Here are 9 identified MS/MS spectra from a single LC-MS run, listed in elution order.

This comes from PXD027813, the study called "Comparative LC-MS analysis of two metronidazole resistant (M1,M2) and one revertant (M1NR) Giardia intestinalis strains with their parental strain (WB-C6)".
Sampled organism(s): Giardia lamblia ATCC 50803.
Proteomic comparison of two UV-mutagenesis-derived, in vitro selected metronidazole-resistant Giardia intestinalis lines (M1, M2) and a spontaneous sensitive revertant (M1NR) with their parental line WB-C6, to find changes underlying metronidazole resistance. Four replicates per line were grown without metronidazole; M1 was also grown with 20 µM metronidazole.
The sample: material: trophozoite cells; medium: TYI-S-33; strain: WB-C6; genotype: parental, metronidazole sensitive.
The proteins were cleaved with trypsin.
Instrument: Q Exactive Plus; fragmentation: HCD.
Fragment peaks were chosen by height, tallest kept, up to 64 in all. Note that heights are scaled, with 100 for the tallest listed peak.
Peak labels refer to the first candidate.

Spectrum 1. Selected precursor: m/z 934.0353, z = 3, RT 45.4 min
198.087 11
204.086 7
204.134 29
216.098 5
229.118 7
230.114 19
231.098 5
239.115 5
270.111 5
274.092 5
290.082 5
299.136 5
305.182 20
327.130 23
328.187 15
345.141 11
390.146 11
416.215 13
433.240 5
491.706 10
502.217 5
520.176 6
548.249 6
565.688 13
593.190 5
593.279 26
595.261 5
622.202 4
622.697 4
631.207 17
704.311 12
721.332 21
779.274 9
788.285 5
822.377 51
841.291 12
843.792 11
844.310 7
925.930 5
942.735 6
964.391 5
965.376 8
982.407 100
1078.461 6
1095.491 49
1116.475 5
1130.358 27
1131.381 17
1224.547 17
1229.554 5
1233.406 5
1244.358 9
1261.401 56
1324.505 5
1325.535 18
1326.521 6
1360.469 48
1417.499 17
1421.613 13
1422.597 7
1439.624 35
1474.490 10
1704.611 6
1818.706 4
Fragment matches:
* 204.134 = y2
* 305.182 = y3
* 433.240 = y4
* 593.279 = y5
* 721.332 = y6
* 822.377 = y7
* 982.407 = y8
* 491.706 = y8++
* 1095.491 = y9
* 548.249 = y9++
* 1224.547 = y10
* 1439.624 = y13
* 841.291 = b7
* 1130.358 = b9
* 565.688 = b9++
* 1261.401 = b10
* 631.207 = b10++
* 1360.469 = b11
* 1417.499 = b12
* 788.285 = b14++
* 1704.611 = b15
* 416.215 = y4-NH3
* 704.311 = y6-NH3
* 964.391 = y8-H2O
* 965.376 = y8-NH3
* 1078.461 = y9-NH3
* 1421.613 = y13-H2O
* 1422.597 = y13-NH3
* 622.202 = b10-H2O++
* 622.697 = b10-NH3++
* 779.274 = b14-H2O++
* 843.792 = b15-H2O++
* 1233.406 = a10
* 198.087 = GGT-H2O internal
* 216.098 = GGT internal
* 230.114 = TQ internal
* 231.098 = TE internal
* 290.082 = C(+57.02)E internal
* 345.141 = GGTE internal
* 390.146 = C(+57.02)TQ internal
Peptide call: DNC(+57.02)EANHC(+57.02)EMVGGTEIC(+57.02)TQC(+57.02)QTGK at M+1 (confident)
Theoretical neutral mass: 2798.0823 Da
Protein: VSP (GL50803_00136003, A8B3V9)
Measured neutral mass: 2799.084 Da (M+1 peak)
Residues the ladder does not order: D1-H7, C8-E9, G13-T14, G23-K24

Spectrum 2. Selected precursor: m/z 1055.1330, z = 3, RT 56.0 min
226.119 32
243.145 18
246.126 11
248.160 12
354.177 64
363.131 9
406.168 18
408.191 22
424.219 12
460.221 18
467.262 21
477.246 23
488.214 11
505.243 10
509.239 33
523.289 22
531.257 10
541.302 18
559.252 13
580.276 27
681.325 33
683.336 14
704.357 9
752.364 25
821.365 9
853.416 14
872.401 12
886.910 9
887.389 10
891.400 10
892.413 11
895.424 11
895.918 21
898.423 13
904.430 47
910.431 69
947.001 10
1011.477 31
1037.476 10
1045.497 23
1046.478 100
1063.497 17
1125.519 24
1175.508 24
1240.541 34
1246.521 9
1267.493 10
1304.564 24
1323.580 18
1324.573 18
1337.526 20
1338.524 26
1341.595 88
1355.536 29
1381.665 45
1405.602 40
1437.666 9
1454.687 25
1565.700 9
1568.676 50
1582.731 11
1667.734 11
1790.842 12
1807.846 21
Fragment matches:
* 248.160 = y2
* 408.191 = y3
* 509.239 = y4
* 580.276 = y5
* 681.325 = y6
* 752.364 = y7
* 853.416 = y8
* 910.431 = y9
* 1011.477 = y10
* 1125.519 = y11
* 1240.541 = y12
* 1341.595 = y13
* 1454.687 = y14
* 1582.731 = y15
* 1807.846 = y17
* 904.430 = y17++
* 406.168 = b4
* 505.243 = b5
* 1355.536 = b13
* 892.413 = y9-H2O
* 1323.580 = y13-H2O
* 1324.573 = y13-NH3
* 1437.666 = y14-NH3
* 1565.700 = y15-NH3
* 1790.842 = y17-NH3
* 895.424 = y17-H2O++
* 895.918 = y17-NH3++
* 488.214 = b5-NH3
* 559.252 = b6-NH3
* 1337.526 = b13-H2O
* 1338.524 = b13-NH3
* 477.246 = a5
* 226.119 = PQ internal
* 354.177 = PQQ internal
* 363.131 = TC(+57.02)T internal
* 467.262 = PQQI internal
* 683.336 = PQQITD internal
Peptide call: AYNGVAGC(+57.02)ETC(+57.02)TAPQQITDNTGTATATC(+57.02)TK at M+1 (confident)
Theoretical neutral mass: 3161.3700 Da
Protein: VSP (GL50803_0050379, A0A644EY08)
Measured neutral mass: 3162.377 Da (M+1 peak)
Residues the ladder does not order: A1-G4, A6-A13, P14-Q15, T29-K30

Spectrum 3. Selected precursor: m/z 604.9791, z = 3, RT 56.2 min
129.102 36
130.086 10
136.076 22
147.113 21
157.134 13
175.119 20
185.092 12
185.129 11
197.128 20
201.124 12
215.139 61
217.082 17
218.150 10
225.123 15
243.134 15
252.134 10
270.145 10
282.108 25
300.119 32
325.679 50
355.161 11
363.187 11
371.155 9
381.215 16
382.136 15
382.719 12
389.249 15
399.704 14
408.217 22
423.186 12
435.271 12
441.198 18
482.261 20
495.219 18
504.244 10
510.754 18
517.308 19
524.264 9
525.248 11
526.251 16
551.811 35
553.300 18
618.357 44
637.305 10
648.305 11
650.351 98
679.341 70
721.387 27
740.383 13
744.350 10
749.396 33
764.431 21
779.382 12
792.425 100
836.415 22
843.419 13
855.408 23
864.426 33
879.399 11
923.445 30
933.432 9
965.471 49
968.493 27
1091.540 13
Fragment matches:
* 147.113 = y1
* 218.150 = y2
* 381.215 = y3
* 482.261 = y4
* 553.300 = y5
* 650.351 = y6
* 325.679 = y6++
* 721.387 = y7
* 836.415 = y8
* 923.445 = y9
* 510.754 = y10++
* 185.129 = b2
* 435.271 = b4
* 679.341 = b6
* 792.425 = b7
* 1091.540 = b10
* 129.102 = y1-H2O
* 130.086 = y1-NH3
* 201.124 = y2-NH3
* 157.134 = a2
* 764.431 = a7
* 185.092 = PS internal
* 252.134 = PAT-H2O internal
* 270.145 = PAT internal
* 282.108 = PSD-H2O internal
* 300.119 = PSD internal
* 355.161 = DAPA internal
* 371.155 = PSDA internal
* 382.136 = HED internal
* 495.219 = IHED internal
* 504.244 = PATYA internal
* 136.076 = imm. Y
Peptide call: ALIHEDLPSDAPATYAK at M+1 (confident)
Theoretical neutral mass: 1810.9101 Da
Protein: BRO1-like domain-containing protein (GL50803_00103709, A8B3S4)
Measured neutral mass: 1811.915 Da (M+1 peak)
Residues the ladder does not order: A1-L2, I3-H4, E5-D6

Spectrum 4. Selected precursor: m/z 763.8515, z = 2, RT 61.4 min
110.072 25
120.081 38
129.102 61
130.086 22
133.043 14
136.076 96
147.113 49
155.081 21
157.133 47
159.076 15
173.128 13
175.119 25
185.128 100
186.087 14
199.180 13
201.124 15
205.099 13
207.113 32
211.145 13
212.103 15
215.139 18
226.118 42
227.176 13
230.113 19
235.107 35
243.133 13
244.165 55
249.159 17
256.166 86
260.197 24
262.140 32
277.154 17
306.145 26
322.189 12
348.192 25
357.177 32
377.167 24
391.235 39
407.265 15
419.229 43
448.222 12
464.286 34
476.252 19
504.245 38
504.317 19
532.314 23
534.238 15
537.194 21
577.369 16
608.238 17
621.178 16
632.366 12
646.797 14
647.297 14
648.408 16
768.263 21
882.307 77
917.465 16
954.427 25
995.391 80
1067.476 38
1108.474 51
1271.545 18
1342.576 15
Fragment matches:
* 147.113 = y1
* 262.140 = y2
* 377.167 = y3
* 537.194 = y4
* 608.238 = y5
* 768.263 = y6
* 882.307 = y7
* 995.391 = y8
* 1108.474 = y9
* 1271.545 = y10
* 1342.576 = y11
* 185.128 = b2
* 256.166 = b3
* 419.229 = b4
* 532.314 = b5
* 129.102 = y1-H2O
* 130.086 = y1-NH3
* 157.133 = a2
* 391.235 = a4
* 504.317 = a5
* 199.180 = LI-CO internal
* 207.113 = AY-CO internal
* 227.176 = LI internal
* 235.107 = AY internal
* 249.159 = YL-CO internal
* 277.154 = YL internal
* 306.145 = AAY internal
* 348.192 = AYL internal
* 133.043 = imm. C(cam)
* 136.076 = imm. Y
Peptide call: LAAYLINC(+57.02)AC(+57.02)N(+0.98)DK (confident)
Theoretical neutral mass: 1525.6905 Da
Measured neutral mass: 1525.688 Da
Residues the ladder does not order: L1-A2

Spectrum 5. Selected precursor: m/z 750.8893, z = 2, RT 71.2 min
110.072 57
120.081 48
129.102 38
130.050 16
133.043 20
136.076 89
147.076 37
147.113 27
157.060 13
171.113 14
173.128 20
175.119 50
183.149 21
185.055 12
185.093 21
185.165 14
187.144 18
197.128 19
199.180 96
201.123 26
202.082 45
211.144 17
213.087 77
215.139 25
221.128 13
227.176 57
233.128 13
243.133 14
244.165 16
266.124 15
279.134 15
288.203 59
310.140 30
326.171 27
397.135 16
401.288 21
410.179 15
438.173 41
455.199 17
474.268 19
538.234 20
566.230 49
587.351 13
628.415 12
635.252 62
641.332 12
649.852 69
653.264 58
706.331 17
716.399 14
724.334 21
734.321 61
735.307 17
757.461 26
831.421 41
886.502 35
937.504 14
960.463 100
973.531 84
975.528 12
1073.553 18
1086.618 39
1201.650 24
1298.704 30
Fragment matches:
* 175.119 = y1
* 288.203 = y2
* 401.288 = y3
* 628.415 = y5
* 757.461 = y6
* 886.502 = y7
* 973.531 = y8
* 1086.618 = y9
* 1201.650 = y10
* 1298.704 = y11
* 649.852 = y11++
* 202.082 = b2
* 641.332 = y11-NH3++
* 185.055 = b2-NH3
* 397.135 = b4-NH3
* 326.171 = PDL internal
Peptide call: SNPDLSEENILLR at M+1 (confident)
Theoretical neutral mass: 1498.7627 Da
Protein: Outer-arm dynein gamma (GL50803_0016804B, A0A644EYZ9)
Measured neutral mass: 1499.764 Da (M+1 peak)
Residues the ladder does not order: S1-N2, N9-I10

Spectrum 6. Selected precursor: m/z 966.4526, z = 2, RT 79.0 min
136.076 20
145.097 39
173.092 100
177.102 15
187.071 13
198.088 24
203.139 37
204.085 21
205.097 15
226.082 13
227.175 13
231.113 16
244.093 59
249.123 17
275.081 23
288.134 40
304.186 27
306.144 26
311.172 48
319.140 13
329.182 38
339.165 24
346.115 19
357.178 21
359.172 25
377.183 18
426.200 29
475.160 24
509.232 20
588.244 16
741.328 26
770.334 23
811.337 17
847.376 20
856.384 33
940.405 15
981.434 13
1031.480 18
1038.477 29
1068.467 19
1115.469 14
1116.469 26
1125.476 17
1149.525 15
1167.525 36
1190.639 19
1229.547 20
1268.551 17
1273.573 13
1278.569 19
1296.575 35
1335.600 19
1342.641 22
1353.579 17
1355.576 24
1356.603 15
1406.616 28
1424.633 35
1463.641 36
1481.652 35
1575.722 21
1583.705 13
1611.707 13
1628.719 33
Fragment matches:
* 203.139 = y2
* 304.186 = y3
* 1031.480 = y10
* 1575.722 = y15
* 187.071 = b2
* 244.093 = b3
* 357.178 = b4
* 1038.477 = b10
* 1167.525 = b11
* 1296.575 = b12
* 1353.579 = b13
* 1424.633 = b14
* 1481.652 = b15
* 741.328 = b15++
* 1628.719 = b16
* 226.082 = b3-H2O
* 339.165 = b4-H2O
* 426.200 = b5-H2O
* 770.334 = b8-H2O
* 1149.525 = b11-H2O
* 1278.569 = b12-H2O
* 1406.616 = b14-H2O
* 1463.641 = b15-H2O
* 1611.707 = b16-NH3
* 856.384 = b17-H2O++
* 329.182 = a4
* 145.097 = TA-CO internal
* 173.092 = TA internal
* 177.102 = GF-CO internal
* 205.097 = GF internal
* 231.113 = FT-H2O internal
* 249.123 = FT internal
* 288.134 = GFT-H2O internal
* 306.144 = GFT internal
* 377.183 = AGFT internal
* 509.232 = ELHE internal
Peptide call: EGGLSTNELHEEGAGFTAL (confident)
Theoretical neutral mass: 1930.8908 Da
Protein: Ankyrin repeat protein 1 (GL50803_0027925, A8B440)
Measured neutral mass: 1930.891 Da
Residues the ladder does not order: E1-G2, S5-L9, A18-L19

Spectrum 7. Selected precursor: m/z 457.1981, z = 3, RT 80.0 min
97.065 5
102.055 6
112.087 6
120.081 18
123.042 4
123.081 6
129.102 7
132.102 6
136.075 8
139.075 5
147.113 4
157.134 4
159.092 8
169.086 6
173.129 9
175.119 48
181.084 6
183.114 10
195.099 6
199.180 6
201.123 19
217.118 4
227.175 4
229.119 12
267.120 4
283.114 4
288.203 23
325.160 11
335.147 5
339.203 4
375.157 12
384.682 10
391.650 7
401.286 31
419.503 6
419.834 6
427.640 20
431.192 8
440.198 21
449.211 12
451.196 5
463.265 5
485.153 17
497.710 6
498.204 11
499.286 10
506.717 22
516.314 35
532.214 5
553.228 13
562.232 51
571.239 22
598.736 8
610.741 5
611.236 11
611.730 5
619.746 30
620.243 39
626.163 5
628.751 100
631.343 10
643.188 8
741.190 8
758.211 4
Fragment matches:
* 175.119 = y1
* 288.203 = y2
* 401.286 = y3
* 516.314 = y4
* 631.343 = y5
* 506.717 = y8++
* 571.239 = y9++
* 628.751 = y10++
* 419.503 = y10+++
* 229.119 = b2
* 499.286 = y4-NH3
* 440.198 = y7-H2O++
* 497.710 = y8-H2O++
* 498.204 = y8-NH3++
* 562.232 = y9-H2O++
* 619.746 = y10-H2O++
* 620.243 = y10-NH3++
* 201.123 = a2
* 451.196 = parent-H2O+++
* 199.180 = LL-CO internal
* 227.175 = LL internal
* 102.055 = imm. E
* 112.087 = imm. R-NH3
* 419.834 = y10+++ isotope
Peptide call: LDEDEVDDLLR plus a calcium ion in place of two protons (+37.947 Da), site not determined (probable)
Protein: Calmodulin (GL50803_005333, E2RTT2)
Measured neutral mass: 1368.572 Da

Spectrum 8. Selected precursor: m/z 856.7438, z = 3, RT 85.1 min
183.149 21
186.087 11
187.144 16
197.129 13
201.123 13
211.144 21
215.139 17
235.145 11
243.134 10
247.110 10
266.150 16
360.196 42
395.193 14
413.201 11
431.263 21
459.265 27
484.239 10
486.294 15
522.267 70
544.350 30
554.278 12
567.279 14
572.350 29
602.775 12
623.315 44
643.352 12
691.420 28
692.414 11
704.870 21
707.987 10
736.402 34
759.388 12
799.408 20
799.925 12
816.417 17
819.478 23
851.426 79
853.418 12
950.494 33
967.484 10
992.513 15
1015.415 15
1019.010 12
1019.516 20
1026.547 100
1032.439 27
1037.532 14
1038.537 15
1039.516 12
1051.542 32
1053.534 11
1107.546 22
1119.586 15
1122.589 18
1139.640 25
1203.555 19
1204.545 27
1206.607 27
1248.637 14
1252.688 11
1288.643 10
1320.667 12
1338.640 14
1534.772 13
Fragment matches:
* 522.267 = y4
* 623.315 = y5
* 736.402 = y6
* 851.426 = y7
* 950.494 = y8
* 1051.542 = y9
* 1122.589 = y10
* 1534.772 = y14
* 186.087 = b2
* 1032.439 = b11
* 1015.415 = b11-NH3
* 413.201 = PVSE internal
* 484.239 = PVSEA internal
Peptide call: NADGSGC(+57.02)VSLAPVSEATVDLTPSYR at M+2 (probable)
Theoretical neutral mass: 2565.2017 Da
Protein: Peptidase M60 domain-containing protein (GL50803_0060647, A0A644F5H6)
Measured neutral mass: 2567.210 Da (M+2 peak)
Residues the ladder does not order: N1-A2, D3-A11, P12-E15, P22-R25

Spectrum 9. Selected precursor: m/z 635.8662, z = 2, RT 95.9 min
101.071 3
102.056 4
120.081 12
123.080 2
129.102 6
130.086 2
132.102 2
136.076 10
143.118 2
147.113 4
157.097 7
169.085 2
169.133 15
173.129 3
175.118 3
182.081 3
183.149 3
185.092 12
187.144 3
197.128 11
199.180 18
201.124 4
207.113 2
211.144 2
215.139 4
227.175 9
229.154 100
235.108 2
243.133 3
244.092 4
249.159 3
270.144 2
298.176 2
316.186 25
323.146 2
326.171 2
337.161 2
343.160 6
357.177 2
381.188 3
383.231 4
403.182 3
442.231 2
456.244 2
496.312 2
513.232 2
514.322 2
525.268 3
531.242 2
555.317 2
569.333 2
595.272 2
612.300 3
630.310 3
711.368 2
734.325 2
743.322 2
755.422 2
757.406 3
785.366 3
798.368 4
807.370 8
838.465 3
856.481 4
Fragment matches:
* 132.102 = y1
* 229.154 = y2
* 316.186 = y3
* 227.175 = b2
* 514.322 = b5
* 757.406 = b7
* 856.481 = b8
* 211.144 = y2-H2O
* 298.176 = y3-H2O
* 383.231 = b4-H2O
* 496.312 = b5-H2O
* 838.465 = b8-H2O
* 199.180 = a2
* 157.097 = SP-CO internal
* 173.129 = IS-CO internal
* 185.092 = SP internal
* 201.124 = IS internal
* 244.092 = DQ internal
* 343.160 = DQV internal
* 357.177 = IDQ internal
* 403.182 = SSID internal
* 442.231 = DQVV internal
* 456.244 = IDQV internal
* 101.071 = imm. Q
Peptide call: LISSIDQVVSPL (confident)
Theoretical neutral mass: 1269.7180 Da
Protein: Acyl-CoA synthetase (GL50803_0016667, A8B4I3)
Measured neutral mass: 1269.718 Da
Residues the ladder does not order: S3-I5, D6-Q7